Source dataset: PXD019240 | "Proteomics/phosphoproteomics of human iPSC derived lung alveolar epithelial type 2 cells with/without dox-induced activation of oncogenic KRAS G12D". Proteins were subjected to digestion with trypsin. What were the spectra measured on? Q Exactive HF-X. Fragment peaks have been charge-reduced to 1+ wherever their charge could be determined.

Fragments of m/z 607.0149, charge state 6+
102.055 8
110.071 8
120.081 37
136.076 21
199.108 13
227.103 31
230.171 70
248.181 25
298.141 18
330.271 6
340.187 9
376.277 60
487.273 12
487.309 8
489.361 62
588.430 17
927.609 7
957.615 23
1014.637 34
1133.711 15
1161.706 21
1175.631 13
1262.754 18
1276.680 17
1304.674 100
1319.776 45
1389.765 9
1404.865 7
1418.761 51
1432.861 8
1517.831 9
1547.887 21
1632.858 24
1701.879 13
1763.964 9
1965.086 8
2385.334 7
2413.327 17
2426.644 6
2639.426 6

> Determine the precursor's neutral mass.
Evaluating 6 × (m/z − 1.00728) gives 3636.046 Da.

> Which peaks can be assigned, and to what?
376.277 y1 +K[TMT6plex]; 489.361 y2 +L; 588.430 y3 +V; 927.609 y6 +PEL; 487.273 b3 +[TMT6plex]-AGE; 957.615 b5 +IK[TMT6plex]; 1014.637 b6 +G; 1161.706 b7 +F; 1262.754 b8 +T; 1319.776 b9 +G; 1432.861 b10 +I; 1547.887 b11 +D; 1763.964 b13 +SE; 2413.327 b16 +YEK[TMT6plex]; 2639.426 b18 +PE; 1133.711 a7; 1404.865 a10; 2385.334 a16; 199.108 PE-CO internal; 227.103 PE internal; 298.141 PEA internal; 340.187 PEL internal; 487.309 EK[TMT6plex] internal; 102.055 imm E; 120.081 imm F; 136.076 imm Y; 230.171 intact tag

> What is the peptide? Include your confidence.
1. [TMT6plex]-AGEIK[TMT6plex]GFTGIDSEYEK[TMT6plex]PEAPELVLK[TMT6plex] | 99%